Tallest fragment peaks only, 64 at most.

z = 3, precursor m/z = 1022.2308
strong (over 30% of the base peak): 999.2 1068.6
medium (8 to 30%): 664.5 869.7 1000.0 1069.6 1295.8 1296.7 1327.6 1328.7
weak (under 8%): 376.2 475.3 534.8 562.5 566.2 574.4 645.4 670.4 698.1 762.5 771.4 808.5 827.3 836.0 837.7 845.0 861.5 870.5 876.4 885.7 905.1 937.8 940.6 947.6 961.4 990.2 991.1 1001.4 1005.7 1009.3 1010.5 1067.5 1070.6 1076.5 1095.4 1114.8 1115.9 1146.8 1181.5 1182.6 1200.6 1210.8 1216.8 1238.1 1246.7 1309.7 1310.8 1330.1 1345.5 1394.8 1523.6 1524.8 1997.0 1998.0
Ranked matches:
- [+229.1629]-VIVEDQNDNAPVFVNLPYYAVVK[+229.1629] (very high, 99%)
Molecular formula: C137[13C]8H224N30[15N]2O40
Explained intensity: 73%
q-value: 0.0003
Protein's organism: Homo sapiens
Measured neutral mass: 3063.671 Da
Stretches of unproven order: V1-E4, D5-Q6, N7-N9, P11-V12, P17-Y18, A20-V21
Ion assignments:
ion	m/z
b_16(2+)	999.2
y_7	1068.6
y_7 iso1	1069.6
y_13(2+)	869.7
b_10	1327.6
b_10(2+)	664.5
b_10 iso1	1328.7
b_21(2+) or y_9	1295.8
y_4	645.4
b_14(2+)	885.7
y_2	475.3
b_13(2+)	836.0
y_8	1181.5
y_17(2+)	1076.5
b_12	1523.6
y_8 iso1	1182.6
b_14-H2O(2+)	876.4
y_11(2+)	771.4
y_1	376.2
y_5	808.5
y_14(2+)	905.1
b_4	670.4
y_7(2+)	534.8
b_19(2+)	1210.8
b_16	1997.0
y_10	1394.8

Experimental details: Species: Homo sapiens. Protease for the digest: trypsin. These are CID spectra acquired on Orbitrap Fusion Lumos. Fragment m/z values are accurate only to about 0.5.